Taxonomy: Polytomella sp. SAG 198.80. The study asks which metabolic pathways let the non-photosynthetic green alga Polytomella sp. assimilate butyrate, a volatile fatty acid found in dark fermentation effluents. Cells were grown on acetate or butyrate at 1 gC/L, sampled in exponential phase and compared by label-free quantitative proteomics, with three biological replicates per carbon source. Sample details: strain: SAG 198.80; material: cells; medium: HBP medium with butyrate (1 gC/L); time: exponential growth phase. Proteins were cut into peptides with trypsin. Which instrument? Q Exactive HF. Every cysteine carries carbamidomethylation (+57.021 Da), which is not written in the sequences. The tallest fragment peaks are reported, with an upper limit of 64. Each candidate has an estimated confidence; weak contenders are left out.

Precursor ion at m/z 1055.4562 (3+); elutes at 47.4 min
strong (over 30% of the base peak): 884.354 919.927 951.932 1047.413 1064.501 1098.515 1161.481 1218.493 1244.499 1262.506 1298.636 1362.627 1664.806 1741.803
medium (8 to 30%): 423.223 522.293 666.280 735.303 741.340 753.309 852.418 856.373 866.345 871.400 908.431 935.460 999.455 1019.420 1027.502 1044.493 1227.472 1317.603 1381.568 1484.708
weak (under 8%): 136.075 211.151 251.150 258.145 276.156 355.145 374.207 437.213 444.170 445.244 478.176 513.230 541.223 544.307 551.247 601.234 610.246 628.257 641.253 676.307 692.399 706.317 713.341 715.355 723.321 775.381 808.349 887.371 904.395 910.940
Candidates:
  IHADNDSMYNTPPCWSIYM[Oxidation]CGLVFEK, probability 0.99
Modified residues: oxidation on M19; Cleavages seen: 16 of 25; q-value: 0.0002; Protein match: Phosphoserine aminotransferase (PPAR00522_LOCUS22059, A0A7S0VRF6); Residues: 258-283; Measured neutral mass: 3163.347 Da; Residues the ladder does not order: I1-H2, A3-D4, P12-W15, S16-Y18, G21-L22, E25-K26
Peak assignments:
* 136.08 = Y immonium
* 251.15 = b(2)
* 258.15 = y(2)-H2O
* 276.16 = y(2)
* 355.15 = internal PPC
* 423.22 = y(3)
* 437.21 = b(4)
* 444.17 = internal PCW
* 478.18 = internal M[Oxidation]CGL
* 522.29 = y(4)
* 541.22 = internal PPCW
* 551.25 = b(5)
* 628.26 = internal PPCWS
* 666.28 = b(6)
* 692.40 = y(6)
* 735.30 = b(7)-H2O
* 741.34 = internal PPCWSI
* 753.31 = b(7)
* 852.42 = y(7)
* 866.35 = b(8)-H2O
* 884.35 = b(8)
* 919.93 = y(15)-CH4SO(2+)
* 935.46 = y(8)-CH4SO
* 951.93 = y(15)(2+)
* 999.46 = y(8)
* 1019.42 = a(9)
* 1047.41 = b(9)
* 1161.48 = b(10)
* 1244.50 = b(11)-H2O
* 1262.51 = b(11)
* 1298.64 = y(11)-CH4SO
* 1362.63 = y(11)
* 1741.80 = y(14)-CH4SO